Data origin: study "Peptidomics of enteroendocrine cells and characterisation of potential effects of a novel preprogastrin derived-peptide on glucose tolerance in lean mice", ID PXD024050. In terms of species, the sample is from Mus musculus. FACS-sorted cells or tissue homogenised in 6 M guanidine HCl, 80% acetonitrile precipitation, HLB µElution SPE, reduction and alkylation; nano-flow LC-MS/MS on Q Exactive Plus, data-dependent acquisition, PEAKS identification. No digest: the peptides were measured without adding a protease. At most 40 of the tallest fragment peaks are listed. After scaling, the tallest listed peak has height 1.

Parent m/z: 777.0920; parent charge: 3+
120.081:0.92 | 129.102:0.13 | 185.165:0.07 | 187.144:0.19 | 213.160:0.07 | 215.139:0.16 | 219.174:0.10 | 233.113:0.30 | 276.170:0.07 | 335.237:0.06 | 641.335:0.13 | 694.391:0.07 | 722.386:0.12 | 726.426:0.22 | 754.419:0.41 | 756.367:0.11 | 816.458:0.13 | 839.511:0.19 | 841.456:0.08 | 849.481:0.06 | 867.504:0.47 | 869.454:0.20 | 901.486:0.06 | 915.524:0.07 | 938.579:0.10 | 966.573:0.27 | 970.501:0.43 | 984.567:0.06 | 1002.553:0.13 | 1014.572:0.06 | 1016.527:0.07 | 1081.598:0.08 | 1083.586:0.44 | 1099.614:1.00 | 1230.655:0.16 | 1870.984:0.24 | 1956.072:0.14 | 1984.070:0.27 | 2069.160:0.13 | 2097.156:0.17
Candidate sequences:
* TLFKGFFELFPSVSRNLLVD [near certain, 99%]
Modifications: none | Bonds covered: 12 of 19 | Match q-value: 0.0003 | Measured neutral mass: 2328.254 Da | Residues the ladder does not order: T1-L2, F3-F6, S14-N16, V19-D20
Marked peaks: y2 (233.113) | y7 (816.458) | y8 (915.524) | y9 (1002.553) | y10 (1099.614) | b2 (215.139) | b6 (694.391) | b7 (841.456) | b8 (970.501) | b9 (1083.586) | b10 (1230.655) | b16 (1870.984) | b17 (1984.070) | b18 (2097.156) | y10-H2O (1081.598) | a2 (187.144) | a17 (1956.072) | a18 (2069.160) | int(LV-CO) (185.165) | int(LV) (213.160) | int(FK) (276.170) | int(PSVSRN) (641.335) | F immonium (120.081)